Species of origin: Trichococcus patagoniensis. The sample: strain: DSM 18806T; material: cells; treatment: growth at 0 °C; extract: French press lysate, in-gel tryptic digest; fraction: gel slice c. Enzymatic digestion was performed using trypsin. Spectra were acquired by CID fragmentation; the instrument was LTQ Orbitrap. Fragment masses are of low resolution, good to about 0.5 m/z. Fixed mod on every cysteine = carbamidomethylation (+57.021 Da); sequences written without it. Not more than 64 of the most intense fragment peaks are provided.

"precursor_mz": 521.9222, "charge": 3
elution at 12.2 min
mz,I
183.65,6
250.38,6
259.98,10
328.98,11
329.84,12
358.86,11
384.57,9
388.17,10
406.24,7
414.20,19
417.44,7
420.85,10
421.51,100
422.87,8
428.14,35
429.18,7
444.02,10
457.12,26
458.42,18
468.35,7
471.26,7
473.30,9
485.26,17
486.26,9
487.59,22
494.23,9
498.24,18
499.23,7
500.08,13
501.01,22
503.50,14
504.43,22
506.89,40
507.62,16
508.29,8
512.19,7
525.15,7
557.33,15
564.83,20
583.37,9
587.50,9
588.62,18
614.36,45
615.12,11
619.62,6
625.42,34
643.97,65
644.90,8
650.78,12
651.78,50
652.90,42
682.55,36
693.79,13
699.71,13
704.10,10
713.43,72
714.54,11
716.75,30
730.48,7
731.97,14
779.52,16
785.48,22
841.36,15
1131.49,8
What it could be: {"MKQYPHQFSGGQR": "99%"}
PTMs: none
Chemical formula: C68H102N22O19S
Theoretical neutral mass: 1562.7412 Da
Precursor mass error: +2.3 ppm
Cleavages seen: 6 of 12
Protein match: Oligopeptide transport system ATP-binding protein (C8U37_10837, A0A2T5IKZ8)
Taxon: Trichococcus patagoniensis
Measured neutral mass: 1562.745 Da
Stretches of unproven order: M1-Q3, P5-H6, Q7-F8, Q12-R13
Peak annotations:
mz,ion
388.17,b3
417.44,y4
421.51,b11+++
504.43,y5
507.62,y9++
643.97,y11-H2O++
779.52,y7
785.48,b6